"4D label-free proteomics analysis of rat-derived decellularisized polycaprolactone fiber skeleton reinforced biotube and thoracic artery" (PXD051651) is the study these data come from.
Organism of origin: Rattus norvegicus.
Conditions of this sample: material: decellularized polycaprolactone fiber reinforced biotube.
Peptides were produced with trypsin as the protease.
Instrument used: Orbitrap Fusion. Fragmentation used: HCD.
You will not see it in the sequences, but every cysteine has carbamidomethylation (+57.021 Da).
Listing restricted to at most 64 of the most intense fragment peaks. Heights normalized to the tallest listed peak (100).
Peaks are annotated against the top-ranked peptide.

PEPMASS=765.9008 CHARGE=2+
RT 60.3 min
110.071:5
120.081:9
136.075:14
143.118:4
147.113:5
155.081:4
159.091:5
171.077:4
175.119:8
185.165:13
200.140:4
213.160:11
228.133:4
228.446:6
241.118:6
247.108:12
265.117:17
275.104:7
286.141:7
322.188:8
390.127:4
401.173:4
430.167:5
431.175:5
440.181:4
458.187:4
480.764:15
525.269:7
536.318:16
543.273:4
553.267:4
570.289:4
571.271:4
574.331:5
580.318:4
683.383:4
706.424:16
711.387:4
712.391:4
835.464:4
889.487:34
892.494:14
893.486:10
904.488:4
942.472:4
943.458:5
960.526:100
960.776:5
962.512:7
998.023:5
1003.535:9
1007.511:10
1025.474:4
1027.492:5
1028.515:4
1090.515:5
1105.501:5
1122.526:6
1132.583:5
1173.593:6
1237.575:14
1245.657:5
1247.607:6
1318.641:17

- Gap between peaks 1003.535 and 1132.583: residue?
  Peak-to-peak difference 129.048; matches glutamate (E), residue mass 129.043.

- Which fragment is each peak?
  120.081  imm F
175.119  y1
185.165  a2
213.160  b2
286.141  int(VAD)
574.331  y5
889.487  y8
1003.535  y9
1132.583  y10
1247.607  y11
1318.641  y12

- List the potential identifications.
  {"LVADENPFAQSALR": 0.99}